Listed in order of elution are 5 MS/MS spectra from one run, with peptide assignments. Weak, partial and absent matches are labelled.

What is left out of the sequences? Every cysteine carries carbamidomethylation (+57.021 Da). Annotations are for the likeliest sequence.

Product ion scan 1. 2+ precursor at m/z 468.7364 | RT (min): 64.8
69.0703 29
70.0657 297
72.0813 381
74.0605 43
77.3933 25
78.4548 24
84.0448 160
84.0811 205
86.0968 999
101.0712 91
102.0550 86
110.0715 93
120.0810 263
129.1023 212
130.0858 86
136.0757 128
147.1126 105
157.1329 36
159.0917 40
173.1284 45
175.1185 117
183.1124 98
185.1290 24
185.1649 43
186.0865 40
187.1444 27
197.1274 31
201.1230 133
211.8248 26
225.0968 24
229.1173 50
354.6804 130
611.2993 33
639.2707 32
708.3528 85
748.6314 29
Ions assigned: no assignments
Proposed sequence: no peptide assigned

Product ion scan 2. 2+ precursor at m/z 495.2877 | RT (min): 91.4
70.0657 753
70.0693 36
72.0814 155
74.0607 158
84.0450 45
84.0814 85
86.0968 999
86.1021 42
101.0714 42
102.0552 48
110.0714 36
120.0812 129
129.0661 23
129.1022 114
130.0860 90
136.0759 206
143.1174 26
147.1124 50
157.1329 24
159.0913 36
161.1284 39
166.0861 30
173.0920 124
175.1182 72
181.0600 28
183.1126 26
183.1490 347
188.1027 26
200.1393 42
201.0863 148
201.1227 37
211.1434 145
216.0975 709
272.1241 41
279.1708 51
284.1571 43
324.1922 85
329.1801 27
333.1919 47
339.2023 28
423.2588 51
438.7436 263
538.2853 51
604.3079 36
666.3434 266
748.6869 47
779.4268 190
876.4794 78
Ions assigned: immonium P at 70.0657, immonium Q-NH3 at 84.0450, immonium K-NH3 at 84.0814, immonium L/I at 86.0968, immonium Q at 101.0714, y1-H2O at 129.1022, y1-NH3 at 130.0860, immonium Y at 136.0759, y1 at 147.1124, a2 at 183.1490, b2 at 211.1434, int. PLQ at 339.2023, y3 at 423.2588, y7++ at 438.7436, y4 at 538.2853, y5 at 666.3434, y6 at 779.4268, y7 at 876.4794
Proposed sequence: LPLQDIYK, probability 0.95

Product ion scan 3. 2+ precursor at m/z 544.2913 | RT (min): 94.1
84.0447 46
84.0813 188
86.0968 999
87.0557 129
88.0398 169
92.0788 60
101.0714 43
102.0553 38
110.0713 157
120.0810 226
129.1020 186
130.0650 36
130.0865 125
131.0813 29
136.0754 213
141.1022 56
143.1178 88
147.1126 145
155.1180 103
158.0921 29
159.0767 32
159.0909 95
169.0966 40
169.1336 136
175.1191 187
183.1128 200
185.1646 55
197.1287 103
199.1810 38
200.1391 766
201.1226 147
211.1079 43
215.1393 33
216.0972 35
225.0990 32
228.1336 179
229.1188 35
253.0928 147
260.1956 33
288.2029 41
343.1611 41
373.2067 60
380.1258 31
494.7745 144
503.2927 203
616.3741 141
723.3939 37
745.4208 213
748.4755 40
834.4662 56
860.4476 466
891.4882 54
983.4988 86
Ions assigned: no assignments
Proposed sequence: unknown

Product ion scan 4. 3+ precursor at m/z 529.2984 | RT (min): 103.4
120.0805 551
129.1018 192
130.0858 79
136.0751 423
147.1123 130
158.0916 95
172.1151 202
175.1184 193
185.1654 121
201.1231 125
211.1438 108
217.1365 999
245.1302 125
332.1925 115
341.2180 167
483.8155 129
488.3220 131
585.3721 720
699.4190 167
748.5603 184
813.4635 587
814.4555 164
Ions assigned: no assignments
Proposed sequence: no peptide assigned

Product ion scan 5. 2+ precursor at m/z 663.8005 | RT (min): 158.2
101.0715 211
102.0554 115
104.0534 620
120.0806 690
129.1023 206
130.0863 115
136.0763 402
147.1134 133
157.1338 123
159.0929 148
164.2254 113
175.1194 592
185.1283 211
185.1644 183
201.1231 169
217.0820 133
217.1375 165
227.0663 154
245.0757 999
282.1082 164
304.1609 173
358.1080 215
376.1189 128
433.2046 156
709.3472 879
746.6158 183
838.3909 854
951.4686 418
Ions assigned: no assignments
Proposed sequence: no peptide assigned

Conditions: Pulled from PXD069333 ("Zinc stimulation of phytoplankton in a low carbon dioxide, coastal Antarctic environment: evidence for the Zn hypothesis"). Shipboard incubation experiments with natural coastal Antarctic phytoplankton communities tested whether zinc, iron and vitamin B12 limit growth. Seawater was amended with iron, zinc, B12, combinations, or the iron chelator desferrioxamine B, and the biomass was analysed by metaproteomics to detect zinc and iron stress proteins. Proteins were cut into peptides with trypsin. The mass spectrometer was Orbitrap Fusion.